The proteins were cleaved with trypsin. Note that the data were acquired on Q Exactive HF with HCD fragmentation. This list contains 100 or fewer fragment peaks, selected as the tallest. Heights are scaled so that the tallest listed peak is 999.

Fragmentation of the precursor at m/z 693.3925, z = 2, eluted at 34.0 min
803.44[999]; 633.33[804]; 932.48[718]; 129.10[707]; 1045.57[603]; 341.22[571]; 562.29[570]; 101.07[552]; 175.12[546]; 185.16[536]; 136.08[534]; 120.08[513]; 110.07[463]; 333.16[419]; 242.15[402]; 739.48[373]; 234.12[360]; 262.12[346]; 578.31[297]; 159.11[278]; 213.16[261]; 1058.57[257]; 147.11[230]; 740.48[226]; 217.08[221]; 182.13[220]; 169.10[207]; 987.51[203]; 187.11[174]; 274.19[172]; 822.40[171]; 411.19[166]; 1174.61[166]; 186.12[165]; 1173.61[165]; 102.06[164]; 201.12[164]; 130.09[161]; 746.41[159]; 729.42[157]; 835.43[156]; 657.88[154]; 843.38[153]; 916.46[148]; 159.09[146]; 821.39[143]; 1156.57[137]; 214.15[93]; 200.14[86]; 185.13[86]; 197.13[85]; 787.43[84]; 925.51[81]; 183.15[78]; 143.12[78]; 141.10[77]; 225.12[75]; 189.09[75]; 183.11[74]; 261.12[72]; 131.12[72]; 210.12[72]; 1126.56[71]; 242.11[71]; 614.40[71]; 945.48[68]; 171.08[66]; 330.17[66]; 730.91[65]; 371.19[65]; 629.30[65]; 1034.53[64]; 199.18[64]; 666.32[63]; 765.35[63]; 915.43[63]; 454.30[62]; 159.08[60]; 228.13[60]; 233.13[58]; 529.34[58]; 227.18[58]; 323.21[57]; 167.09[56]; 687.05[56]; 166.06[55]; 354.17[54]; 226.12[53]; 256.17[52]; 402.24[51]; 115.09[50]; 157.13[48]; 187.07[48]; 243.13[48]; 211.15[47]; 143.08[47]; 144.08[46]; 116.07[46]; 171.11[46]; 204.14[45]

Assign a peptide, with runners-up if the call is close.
{"VIQLEGIAGTSAAR": "near certain"}

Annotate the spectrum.
803.44 -> y(9) | 633.33 -> y(7) | 932.48 -> y(10) | 1045.57 -> y(11) | 341.22 -> b(3) | 562.29 -> y(6) | 101.07 -> imm Q | 175.12 -> y(1) | 185.16 -> a(2) | 242.15 -> GIA internal | 578.31 -> y(12)-H2O++ | 213.16 -> b(2) | 102.06 -> imm E | 746.41 -> y(8) | 371.19 -> QLE internal | 454.30 -> b(4) | 323.21 -> b(3)-H2O